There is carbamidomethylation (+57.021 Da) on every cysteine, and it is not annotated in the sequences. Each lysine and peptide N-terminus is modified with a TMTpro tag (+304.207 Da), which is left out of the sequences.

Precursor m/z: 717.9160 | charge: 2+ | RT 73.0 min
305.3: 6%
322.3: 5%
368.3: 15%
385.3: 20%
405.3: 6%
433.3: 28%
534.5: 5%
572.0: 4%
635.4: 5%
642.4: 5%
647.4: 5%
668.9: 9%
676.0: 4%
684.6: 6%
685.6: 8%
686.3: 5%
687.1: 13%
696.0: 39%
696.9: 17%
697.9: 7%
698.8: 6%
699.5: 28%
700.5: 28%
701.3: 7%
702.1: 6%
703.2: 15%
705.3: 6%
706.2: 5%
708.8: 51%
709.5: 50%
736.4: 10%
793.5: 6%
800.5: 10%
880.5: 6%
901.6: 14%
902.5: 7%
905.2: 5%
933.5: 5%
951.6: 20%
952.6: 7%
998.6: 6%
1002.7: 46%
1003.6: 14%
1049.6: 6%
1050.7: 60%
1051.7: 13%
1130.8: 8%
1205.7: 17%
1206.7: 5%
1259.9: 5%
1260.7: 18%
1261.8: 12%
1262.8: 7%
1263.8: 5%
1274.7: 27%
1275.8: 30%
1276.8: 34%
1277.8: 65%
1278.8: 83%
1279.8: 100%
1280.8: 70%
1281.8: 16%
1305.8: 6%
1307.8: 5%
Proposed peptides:
1. QTTTGSAVPIR - 99%
Mods: only the fixed ones
Elemental formula: C55[13C]7H108N16[15N]2O20
Matched intensity: 36%
Bond coverage: 9 of 10
Source protein: Acetyl-CoA carboxylase 2 (ACACB, O00763)
Species: Homo sapiens
Neutral mass: 1433.817 Da
Stretches of unproven order: P9-I10
What each peak is:
mz,ion
385.3,y3
642.4,y6
699.5,y7
800.5,y8
901.6,y9
1002.7,y10
433.3,b1
534.5,b2
635.4,b3
736.4,b4
793.5,b5
880.5,b6
951.6,b7
1050.7,b8
1260.7,b10
368.3,y3-17
933.5,b7-18
1130.8,b9-17
405.3,a1
708.8,precursor-18^2
902.5,y9 isotope
952.6,b7 isotope
1003.6,y10 isotope
1051.7,b8 isotope
1261.8,b10 isotope

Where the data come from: Taxon: Homo sapiens. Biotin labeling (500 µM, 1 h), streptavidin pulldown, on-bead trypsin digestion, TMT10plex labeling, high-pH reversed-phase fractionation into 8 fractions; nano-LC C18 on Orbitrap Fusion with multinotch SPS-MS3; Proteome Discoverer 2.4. Sample conditions: strain: HEK293A; material: cells; extract: streptavidin pulldown of biotinylated proteins; multiplexed conditions: Galphaq(Q209L)-TurboID, Galphaq(wild type)-TurboID, TurboID-CaaX control. Peptides were generated by digestion with trypsin. Fragment spectra were generated by CID and measured on Orbitrap Fusion. Low-resolution MS/MS; allow 0.5 m/z on fragment masses.